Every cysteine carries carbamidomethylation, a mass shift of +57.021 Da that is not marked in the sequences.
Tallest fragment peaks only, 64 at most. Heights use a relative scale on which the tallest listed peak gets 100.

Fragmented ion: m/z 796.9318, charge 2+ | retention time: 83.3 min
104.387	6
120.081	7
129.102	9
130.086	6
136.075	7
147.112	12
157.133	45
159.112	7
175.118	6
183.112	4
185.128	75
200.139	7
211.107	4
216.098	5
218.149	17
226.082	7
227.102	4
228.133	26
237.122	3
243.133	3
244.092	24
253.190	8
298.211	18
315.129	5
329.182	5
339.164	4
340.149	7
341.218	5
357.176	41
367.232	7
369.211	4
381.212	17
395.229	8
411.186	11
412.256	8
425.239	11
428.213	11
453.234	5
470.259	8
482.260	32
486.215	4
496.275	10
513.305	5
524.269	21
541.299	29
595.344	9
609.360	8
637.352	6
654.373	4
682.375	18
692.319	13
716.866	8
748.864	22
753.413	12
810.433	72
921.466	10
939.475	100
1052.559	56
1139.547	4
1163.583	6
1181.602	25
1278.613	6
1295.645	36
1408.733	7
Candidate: ALLNEIEGASITYAK
Estimated confidence: secure, 99%
Molecular formula: C71H117N17O24 | Calculated monoisotopic mass: 1591.8457 Da | Intensity explained: 82% | Bond coverage: 13 of 14 | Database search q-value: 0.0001 | Observed mass: 1591.849 Da | Order taken from the database: A1-L2
Peak assignments:
104.387	6 = unknown
120.081	7 = unknown
129.102	9 = y(1)-H2O
130.086	6 = y(1)-NH3
136.075	7 = Y immonium
147.112	12 = y(1)
157.133	45 = a(2)
159.112	7 = unknown
175.118	6 = unknown
183.112	4 = unknown
185.128	75 = b(2)
200.139	7 = y(2)-H2O
211.107	4 = unknown
216.098	5 = GAS internal
218.149	17 = y(2)
226.082	7 = NE-H2O internal
227.102	4 = unknown
228.133	26 = LN internal
237.122	3 = unknown
243.133	3 = EI internal
244.092	24 = NE internal
253.190	8 = unknown
298.211	18 = b(3)
315.129	5 = unknown
329.182	5 = GASI internal
339.164	4 = LNE-H2O internal
340.149	7 = unknown
341.218	5 = LLN internal
357.176	41 = LNE internal
367.232	7 = unknown
369.211	4 = unknown
381.212	17 = y(3)
395.229	8 = b(4)-NH3
411.186	11 = unknown
412.256	8 = b(4)
425.239	11 = unknown
428.213	11 = unknown
453.234	5 = unknown
470.259	8 = LLNE internal
482.260	32 = y(4)
486.215	4 = NEIE internal
496.275	10 = unknown
513.305	5 = a(5)
524.269	21 = b(5)-NH3
541.299	29 = b(5)
595.344	9 = y(5)
609.360	8 = unknown
637.352	6 = b(6)-NH3
654.373	4 = unknown
682.375	18 = y(6)
692.319	13 = unknown
716.866	8 = unknown
748.864	22 = unknown
753.413	12 = y(7)
810.433	72 = y(8)
921.466	10 = y(9)-H2O
939.475	100 = y(9)
1052.559	56 = y(10)
1139.547	4 = unknown
1163.583	6 = y(11)-H2O
1181.602	25 = y(11)
1278.613	6 = y(12)-NH3
1295.645	36 = y(12)
1408.733	7 = y(13)

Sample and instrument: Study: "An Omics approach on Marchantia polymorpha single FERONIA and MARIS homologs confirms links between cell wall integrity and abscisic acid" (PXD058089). The origin of the sample is Marchantia polymorpha. Sample conditions: run type: fraction series; material: thallus with rhizoids; pooled conditions: Tak-1, Tak-2, Mpfer-1, Mpmri-1; extract: strong cation exchange fractionation; fraction: SCX fraction 7. Enzyme used for proteolysis: trypsin. The instrument was Q Exactive Plus, and the fragmentation method was HCD.